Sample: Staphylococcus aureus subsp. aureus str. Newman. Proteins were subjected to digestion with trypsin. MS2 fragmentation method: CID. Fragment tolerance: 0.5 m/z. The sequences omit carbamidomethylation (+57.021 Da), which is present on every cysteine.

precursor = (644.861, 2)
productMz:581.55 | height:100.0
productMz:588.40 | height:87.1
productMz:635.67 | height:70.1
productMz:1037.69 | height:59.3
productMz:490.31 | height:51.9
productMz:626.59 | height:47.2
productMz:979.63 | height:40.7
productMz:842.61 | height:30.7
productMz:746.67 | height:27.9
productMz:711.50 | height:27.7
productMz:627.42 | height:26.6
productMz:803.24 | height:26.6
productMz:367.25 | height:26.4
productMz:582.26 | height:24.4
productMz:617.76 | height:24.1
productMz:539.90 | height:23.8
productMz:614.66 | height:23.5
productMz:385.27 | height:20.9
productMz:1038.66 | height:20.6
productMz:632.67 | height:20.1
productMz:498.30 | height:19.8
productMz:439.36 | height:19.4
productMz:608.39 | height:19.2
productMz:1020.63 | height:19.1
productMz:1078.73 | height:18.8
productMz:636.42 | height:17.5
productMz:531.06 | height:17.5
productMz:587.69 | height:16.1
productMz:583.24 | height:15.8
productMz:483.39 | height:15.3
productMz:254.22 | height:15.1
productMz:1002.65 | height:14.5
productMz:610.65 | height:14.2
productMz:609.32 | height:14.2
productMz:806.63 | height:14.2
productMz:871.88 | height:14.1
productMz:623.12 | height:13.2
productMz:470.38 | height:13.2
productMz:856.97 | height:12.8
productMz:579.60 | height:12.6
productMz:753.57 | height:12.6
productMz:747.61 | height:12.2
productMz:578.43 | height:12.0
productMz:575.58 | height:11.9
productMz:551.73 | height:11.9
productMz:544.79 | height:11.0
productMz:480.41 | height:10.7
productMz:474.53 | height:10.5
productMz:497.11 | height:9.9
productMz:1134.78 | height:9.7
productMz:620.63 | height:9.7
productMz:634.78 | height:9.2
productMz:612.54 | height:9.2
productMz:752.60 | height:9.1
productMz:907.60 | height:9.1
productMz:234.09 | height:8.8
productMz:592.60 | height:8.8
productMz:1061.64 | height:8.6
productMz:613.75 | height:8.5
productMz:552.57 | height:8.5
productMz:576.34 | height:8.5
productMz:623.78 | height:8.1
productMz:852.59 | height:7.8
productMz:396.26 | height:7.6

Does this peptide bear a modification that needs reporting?
Yes, the peptide is modified: a heavy SILAC label on K11.

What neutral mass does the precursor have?
The expression (m/z − 1.00728) × 2 evaluates to 1287.707 Da.

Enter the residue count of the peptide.
It contains 11 residues.

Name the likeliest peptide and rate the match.
1. IPVHMVETINK[+8.0142], probability 99%

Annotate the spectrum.
y10++ 588.40
p-H2O++ 635.67
y8++ 490.31
y8 979.63
y7 842.61
y6 711.50
y9++ 539.90
b9 1020.63
y9 1078.73
y4 483.39
b9-H2O 1002.65
b7 806.63
b5 578.43
b10 1134.78
y5 612.54
b8 907.60
y9-NH3 1061.64